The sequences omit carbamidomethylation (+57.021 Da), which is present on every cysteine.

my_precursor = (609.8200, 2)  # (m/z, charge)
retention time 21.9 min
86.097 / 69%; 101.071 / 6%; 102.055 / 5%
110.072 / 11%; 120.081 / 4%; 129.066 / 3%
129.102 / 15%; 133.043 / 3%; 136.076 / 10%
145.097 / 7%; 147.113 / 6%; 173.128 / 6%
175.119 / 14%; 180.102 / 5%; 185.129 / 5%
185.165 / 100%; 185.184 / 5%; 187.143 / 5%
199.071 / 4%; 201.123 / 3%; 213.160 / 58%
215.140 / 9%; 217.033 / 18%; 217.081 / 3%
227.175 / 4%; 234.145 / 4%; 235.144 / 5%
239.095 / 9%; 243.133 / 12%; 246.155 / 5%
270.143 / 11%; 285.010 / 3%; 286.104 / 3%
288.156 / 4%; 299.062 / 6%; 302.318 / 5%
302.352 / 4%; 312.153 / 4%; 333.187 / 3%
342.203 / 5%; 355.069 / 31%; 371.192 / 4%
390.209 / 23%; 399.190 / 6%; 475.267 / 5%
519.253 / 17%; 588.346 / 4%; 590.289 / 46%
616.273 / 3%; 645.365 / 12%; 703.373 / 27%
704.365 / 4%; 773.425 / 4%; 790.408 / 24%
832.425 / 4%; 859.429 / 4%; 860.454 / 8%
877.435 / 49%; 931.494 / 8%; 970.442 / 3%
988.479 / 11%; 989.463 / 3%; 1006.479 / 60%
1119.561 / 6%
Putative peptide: VLESSLAEGSAR (confidence 0.99)
Modified residues: none
Calculated mass: 1217.6252 Da
Explained intensity: 71%
Bond coverage: 11 of 11
Observed mass: 1217.625 Da
Residues whose order the peaks leave open: none
Identified fragments:
mz,ion
185.165,a2+
86.097,imm. L/I
1006.479,y10+
213.160,b2+
877.435,y9+
590.289,y6+
703.373,y7+
790.408,y8+
390.209,y4+
519.253,y5+
175.119,y1+
243.133,internal LE
988.479,y10-H2O+
270.143,internal SSL-H2O
215.140,internal LE-CO
173.128,internal SL-CO
1119.561,y11+
185.129,internal LA
342.203,b3+
246.155,y2+
102.055,imm. E
288.156,internal SSL
371.192,internal LAEG
199.071,internal ES-H2O
859.429,y9-H2O+
217.081,internal ES
989.463,y10-NH3+
201.123,internal SL
333.187,y3+

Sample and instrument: Species sampled: Giardia duodenalis assemblage B. Conditions of this sample: strain: WBC6; material: trophozoites; genotype: wild type (untransfected); medium: modified TYI-S-33. The peptides come from proteins digested with trypsin. The measurements used Q Exactive HF as the mass spectrometer and HCD for fragmentation.